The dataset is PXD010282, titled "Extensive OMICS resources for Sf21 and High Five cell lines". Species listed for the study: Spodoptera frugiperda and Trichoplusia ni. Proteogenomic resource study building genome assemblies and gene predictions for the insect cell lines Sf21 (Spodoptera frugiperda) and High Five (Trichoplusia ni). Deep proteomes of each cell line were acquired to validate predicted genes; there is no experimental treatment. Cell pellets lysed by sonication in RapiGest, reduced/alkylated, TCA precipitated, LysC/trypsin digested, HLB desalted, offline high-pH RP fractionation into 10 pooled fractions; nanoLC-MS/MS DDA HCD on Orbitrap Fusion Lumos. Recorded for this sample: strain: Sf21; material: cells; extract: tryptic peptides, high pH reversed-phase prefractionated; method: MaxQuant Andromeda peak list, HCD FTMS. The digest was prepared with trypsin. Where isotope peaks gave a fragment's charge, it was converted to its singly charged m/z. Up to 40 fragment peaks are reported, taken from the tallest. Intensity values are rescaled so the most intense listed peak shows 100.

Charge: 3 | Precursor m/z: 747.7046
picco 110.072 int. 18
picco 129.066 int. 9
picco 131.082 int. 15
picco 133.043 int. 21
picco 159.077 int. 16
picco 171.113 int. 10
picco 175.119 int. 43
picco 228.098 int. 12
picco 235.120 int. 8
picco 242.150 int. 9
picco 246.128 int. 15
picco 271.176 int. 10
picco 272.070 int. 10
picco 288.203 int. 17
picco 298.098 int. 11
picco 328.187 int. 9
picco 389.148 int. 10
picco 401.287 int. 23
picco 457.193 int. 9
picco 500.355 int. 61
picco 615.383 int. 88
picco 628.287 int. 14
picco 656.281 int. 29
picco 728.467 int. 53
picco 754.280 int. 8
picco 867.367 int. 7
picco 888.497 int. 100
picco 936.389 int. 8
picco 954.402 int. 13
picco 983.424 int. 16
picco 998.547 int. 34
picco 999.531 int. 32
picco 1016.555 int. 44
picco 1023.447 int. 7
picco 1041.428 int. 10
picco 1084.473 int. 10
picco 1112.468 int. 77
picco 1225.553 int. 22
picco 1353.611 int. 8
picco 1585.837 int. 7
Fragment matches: 175.119: y1, 288.203: y2, 401.287: y3, 500.355: y4, 615.383: y5, 728.467: y6, 888.497: y7, 1016.555: y8, 1585.837: y13, 159.077: b2, 656.281: b6, 983.424: b9, 1112.468: b10, 1225.553: b11, 1353.611: b12, 271.176: y2-NH3, 998.547: y8-H2O, 999.531: y8-NH3, 228.098: b3-H2O, 131.082: a2, 628.287: a6, 1084.473: a10, 235.120: int(HP), 242.150: int(IQ), 298.098: int(C[Carbamidomethyl]H), 328.187: int(IDV), 389.148: int(C[Carbamidomethyl]ID), 457.193: int(PTEE), 110.072: Imm-H, 133.043: Imm-C(cam)
Rank 1: ASSLC[Carbamidomethyl]HPTEEIQC[Carbamidomethyl]IDVILR 0.99
Precursor error: -0.4 ppm
Cleavages seen: 12 of 18
Measured neutral mass: 2240.092 Da
Order taken from the database: A1-S2, S3-H6, P7-E9